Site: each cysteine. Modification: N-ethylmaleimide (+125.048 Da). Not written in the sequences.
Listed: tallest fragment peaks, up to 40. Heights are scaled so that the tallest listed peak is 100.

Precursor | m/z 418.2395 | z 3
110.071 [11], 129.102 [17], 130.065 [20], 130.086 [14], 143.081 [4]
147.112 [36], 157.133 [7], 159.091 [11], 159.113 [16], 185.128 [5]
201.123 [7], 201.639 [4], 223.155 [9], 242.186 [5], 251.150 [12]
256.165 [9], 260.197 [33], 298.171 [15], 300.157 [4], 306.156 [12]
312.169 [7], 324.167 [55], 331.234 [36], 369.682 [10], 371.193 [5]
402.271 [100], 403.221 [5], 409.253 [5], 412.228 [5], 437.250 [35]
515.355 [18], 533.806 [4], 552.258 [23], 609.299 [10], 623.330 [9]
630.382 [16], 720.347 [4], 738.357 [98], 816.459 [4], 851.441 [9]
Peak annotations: 147.112 [y1], 260.197 [y2], 331.234 [y3], 402.271 [y4], 201.639 [y4^2], 515.355 [y5], 630.382 [y6], 816.459 [y7], 533.806 [y9^2], 324.167 [b3], 437.250 [b4], 623.330 [b5], 312.169 [b5^2], 738.357 [b6], 369.682 [b6^2], 851.441 [b7], 129.102 [y1-H2O], 130.086 [y1-NH3], 242.186 [y2-H2O], 306.156 [b3-H2O], 720.347 [b6-H2O], 159.113 [a2], 409.253 [a4], 143.081 [internal-AA], 157.133 [internal-IA-CO], 185.128 [internal-IA], 223.155 [internal-HI-CO], 251.150 [internal-HI], 256.165 [internal-IAA], 300.157 [internal-DIA], 371.193 [internal-DIAA], 552.258 [internal-HIWD], 110.071 [immonium H], 159.091 [immonium W]
ID: SVHIWDIAALK (99%)
PTMs: none; Chemical formula: C59H93N15O15; Share of listed intensity explained: 91%; Cleavages seen: 9 of 10; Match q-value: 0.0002; From protein: BY PROTMAP: gi|472584823|gb|EMS22398.1| cell cycle arrest protein BUB3 [Rhodosporidium toruloides NP11] gi|647401042|emb|CDR46980.1| RHTO0S13e04346g1_1 [Rhodosporidium toruloides] (FGENESH: predicted gene_18.70, A0A0K3CRC7); Residues: 164-174; Taxon: Rhodotorula toruloides; Observed mass: 1251.697 Da; Residues the ladder does not order: S1-V2

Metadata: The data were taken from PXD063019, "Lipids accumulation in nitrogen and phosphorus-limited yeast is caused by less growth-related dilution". The study's record names Yarrowia lipolytica and Rhodotorula toruloides. Recorded for this sample: strain: IFO0880; material: cells; method: label-free data-dependent acquisition, Orbitrap Fusion Lumos. The peptides result from digestion with trypsin. Fragmented by HCD.